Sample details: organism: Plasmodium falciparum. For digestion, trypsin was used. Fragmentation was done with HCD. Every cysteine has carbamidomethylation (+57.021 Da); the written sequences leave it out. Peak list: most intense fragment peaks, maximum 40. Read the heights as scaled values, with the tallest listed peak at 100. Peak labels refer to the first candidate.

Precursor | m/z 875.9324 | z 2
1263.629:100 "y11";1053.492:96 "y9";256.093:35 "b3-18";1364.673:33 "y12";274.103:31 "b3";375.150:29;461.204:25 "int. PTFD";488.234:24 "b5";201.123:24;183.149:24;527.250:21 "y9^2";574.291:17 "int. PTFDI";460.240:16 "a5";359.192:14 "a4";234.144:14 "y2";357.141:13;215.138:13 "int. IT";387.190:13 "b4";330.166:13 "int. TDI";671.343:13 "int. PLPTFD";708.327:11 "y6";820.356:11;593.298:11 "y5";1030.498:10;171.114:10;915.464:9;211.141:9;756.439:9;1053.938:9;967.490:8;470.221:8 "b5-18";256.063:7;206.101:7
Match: GTDITPLPTFDIMDSK
Match probability: 0.90
Chemical formula: C77H123N17O27S
Monoisotopic mass: 1749.8495 Da
Precursor mass error: +0.4 ppm
Share of listed intensity explained: 74%
Backbone bonds with an ion: 7 of 15
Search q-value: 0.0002
Observed mass: 1749.850 Da